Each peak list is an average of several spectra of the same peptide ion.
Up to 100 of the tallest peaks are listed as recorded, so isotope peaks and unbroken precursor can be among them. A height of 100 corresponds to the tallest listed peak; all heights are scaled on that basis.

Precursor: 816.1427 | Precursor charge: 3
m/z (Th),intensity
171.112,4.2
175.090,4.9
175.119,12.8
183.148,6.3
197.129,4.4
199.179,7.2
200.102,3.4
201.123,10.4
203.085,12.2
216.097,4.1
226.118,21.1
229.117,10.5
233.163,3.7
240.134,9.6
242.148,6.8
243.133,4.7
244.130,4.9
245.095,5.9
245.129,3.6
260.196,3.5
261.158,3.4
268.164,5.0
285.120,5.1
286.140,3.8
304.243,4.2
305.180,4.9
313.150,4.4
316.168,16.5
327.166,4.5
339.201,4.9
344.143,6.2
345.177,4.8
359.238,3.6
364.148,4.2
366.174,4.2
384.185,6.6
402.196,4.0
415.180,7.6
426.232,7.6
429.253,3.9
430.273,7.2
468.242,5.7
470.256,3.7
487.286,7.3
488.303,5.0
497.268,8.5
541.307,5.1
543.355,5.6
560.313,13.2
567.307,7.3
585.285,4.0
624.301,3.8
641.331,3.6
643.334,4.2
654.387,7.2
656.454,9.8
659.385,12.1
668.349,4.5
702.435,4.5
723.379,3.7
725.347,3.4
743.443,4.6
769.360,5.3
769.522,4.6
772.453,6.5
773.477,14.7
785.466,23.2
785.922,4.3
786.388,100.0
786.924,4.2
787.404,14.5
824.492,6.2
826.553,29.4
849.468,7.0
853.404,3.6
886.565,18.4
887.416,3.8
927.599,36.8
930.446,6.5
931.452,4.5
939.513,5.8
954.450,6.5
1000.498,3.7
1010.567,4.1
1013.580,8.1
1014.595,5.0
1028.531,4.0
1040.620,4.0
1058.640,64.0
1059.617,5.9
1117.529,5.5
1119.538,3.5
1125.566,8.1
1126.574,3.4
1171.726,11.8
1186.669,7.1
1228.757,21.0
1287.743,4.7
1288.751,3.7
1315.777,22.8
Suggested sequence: M(+15.99)ISAITLKASVSGIMTGILLAIAR (confidence 99%)
Mods: oxidation on M1
Theoretical neutral mass: 2445.4063 Da
Share of listed intensity explained: 31%
Bond coverage: 12 of 23
Order not fixed by the main ion series: M1-V11, I22-A23
Fragment annotation:
175.119  y1
197.129  b2-CH4SO
226.118  int. VSG-H2O
244.130  int. VSG
345.177  int. ASVS
359.238  y3
429.253  b8-NH3++
430.273  y4
543.355  y5
656.454  y6
769.522  y7
826.553  y8
927.599  y9
1040.620  y10-H2O
1058.640  y10
1171.726  y11
1228.757  y12
1315.777  y13

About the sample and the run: Sample: Escherichia coli. Note that fragmentation was by HCD.